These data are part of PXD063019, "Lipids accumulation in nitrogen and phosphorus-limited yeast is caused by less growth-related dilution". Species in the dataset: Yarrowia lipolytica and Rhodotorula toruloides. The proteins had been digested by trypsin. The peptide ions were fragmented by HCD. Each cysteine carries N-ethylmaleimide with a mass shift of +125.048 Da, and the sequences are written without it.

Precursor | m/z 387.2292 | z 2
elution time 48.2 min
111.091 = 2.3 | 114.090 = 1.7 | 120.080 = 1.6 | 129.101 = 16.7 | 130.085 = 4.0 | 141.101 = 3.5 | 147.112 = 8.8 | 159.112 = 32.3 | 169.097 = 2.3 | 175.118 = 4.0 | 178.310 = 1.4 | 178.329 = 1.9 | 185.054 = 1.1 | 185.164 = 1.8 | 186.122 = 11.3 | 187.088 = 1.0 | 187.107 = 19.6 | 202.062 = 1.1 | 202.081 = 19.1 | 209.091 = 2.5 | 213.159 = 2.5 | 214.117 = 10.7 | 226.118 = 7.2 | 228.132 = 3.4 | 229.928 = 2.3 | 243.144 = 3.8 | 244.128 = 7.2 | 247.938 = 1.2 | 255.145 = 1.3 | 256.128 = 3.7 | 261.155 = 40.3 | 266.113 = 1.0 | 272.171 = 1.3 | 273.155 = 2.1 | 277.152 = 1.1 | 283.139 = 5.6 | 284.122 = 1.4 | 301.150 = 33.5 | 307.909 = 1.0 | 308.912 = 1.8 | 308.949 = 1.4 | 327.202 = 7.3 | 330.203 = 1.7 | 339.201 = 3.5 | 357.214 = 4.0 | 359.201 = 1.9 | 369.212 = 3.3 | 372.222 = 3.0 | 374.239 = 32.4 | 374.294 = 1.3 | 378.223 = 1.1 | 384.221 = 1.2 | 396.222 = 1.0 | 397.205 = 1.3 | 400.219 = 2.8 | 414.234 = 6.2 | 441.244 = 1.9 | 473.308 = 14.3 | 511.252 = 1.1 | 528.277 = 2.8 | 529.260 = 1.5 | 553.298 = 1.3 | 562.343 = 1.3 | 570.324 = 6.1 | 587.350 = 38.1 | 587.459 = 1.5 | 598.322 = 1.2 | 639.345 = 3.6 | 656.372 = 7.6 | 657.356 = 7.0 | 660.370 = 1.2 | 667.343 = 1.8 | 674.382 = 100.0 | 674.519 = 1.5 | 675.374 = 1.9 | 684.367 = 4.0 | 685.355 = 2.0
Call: VSNVLNK
Match probability: 0.99
Runners-up: none found
Molecular formula: C33H60N10O11
Bond coverage: 6 of 6
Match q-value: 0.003
Order taken from the database: none
Assignments: 674.382 y6, 261.155 y2, 587.350 y5, 301.150 b3, 374.239 y3, 159.112 a2, 187.107 b2, 202.081 internal SN, 129.101 y1-H2O, 473.308 y4, 186.122 internal NV-CO, 214.117 internal NV, 147.112 y1, 656.372 y6-H2O, 327.202 internal NVL, 244.128 y2-NH3, 657.356 y6-NH3, 414.234 internal SNVL, 570.324 y5-NH3, 283.139 b3-H2O, 357.214 y3-NH3, 130.085 y1-NH3, 243.144 y2-H2O, 228.132 internal LN, 372.222 a4, 400.219 b4, 213.159 internal VL, 169.097 b2-H2O, 273.155 a3, 441.244 internal NVLN, 185.164 internal VL-CO, 284.122 b3-NH3, 378.223 parent-H2O^2